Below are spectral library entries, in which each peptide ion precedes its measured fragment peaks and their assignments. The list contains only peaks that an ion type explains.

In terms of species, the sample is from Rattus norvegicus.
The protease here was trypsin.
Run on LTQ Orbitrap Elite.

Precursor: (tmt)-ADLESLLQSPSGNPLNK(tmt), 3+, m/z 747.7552
102.0549	23	immonium E
157.0973	13	internal SP-CO
185.0926	20	internal SP
230.1701	65	tag ion
376.2773	38	y(1)
416.2375	40	b(2)
490.3200	55	y(2)
529.3257	24	b(3)
603.4076	28	y(3)
658.3666	24	b(4)
700.4551	90	y(4)
727.3889	19	b(5)-H2O
745.3956	61	b(5)
830.4920	23	a(6)
840.4745	21	b(6)-H2O
858.4766	100	b(6)
871.5300	24	y(6)
971.5818	38	b(7)
1055.6267	22	y(8)
1099.6461	16	b(8)
Conf.: 99%

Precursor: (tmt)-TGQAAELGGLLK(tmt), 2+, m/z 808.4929
230.1701	100	tag ion
303.2231	14	a(1)
331.2176	22	b(1)
341.2191	3	internal LGGL
376.2758	67	y(1)
388.2386	19	b(2)
488.3029	14	a(3)
489.3598	30	y(2)
516.2977	43	b(3)
559.3382	16	a(4)
587.3354	36	b(4)
602.4442	9	y(3)
630.3774	7	a(5)
658.3714	27	b(5)
659.4642	15	y(4)
716.4868	50	y(5)
759.4192	14	a(6)
787.4149	64	b(6)
799.4877	19	precursor-H2O(2+)
829.5721	27	y(6)
872.5056	8	a(7)
900.4979	31	b(7)
957.5228	12	b(8)
958.6169	18	y(7)
1014.5416	27	b(9)
1029.6511	28	y(8)
1099.6381	6	a(10)
1100.6930	18	y(9)
1127.6255	27	b(10)
1228.7574	5	y(10)
1240.7086	15	b(11)
1285.7612	18	y(11)
Conf.: 99%

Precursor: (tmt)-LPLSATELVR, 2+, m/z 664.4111
102.0546	6	immonium E
112.0867	3	immonium R-NH3
158.0922	4	y(1)-NH3
175.1190	34	y(1)
230.1701	100	tag ion
257.1606	3	y(2)-NH3
315.2593	36	a(1)
343.2545	45	b(1)
387.2724	7	y(3)
553.3933	4	b(3)
599.3063	5	internal PLSATE
640.4274	4	b(4)
688.4085	4	y(6)
711.4672	5	b(5)
775.4413	7	y(7)
812.5122	3	b(6)
888.5262	4	y(8)
923.5518	3	b(7)-H2O
941.5515	11	b(7)
985.5671	67	y(9)
Conf.: 99%